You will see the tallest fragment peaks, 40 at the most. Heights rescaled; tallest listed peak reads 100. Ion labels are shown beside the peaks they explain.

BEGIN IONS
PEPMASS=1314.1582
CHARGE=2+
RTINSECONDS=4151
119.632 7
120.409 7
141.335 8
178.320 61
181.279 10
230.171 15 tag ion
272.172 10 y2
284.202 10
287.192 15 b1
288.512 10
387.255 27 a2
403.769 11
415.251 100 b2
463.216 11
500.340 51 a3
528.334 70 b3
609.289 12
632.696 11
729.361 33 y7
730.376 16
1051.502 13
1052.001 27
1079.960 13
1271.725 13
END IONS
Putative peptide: (tmt)-GQIPPLVTTDC(cam)MIQDQGNASPR
Conf.: 60%

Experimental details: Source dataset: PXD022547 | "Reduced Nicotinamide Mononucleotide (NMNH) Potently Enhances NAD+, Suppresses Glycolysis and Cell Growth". Sample from Homo sapiens. Recorded for this sample: material: cultured cells. enzyme=trypsin. MS2 spectra: HCD, acquired on Orbitrap Fusion Lumos.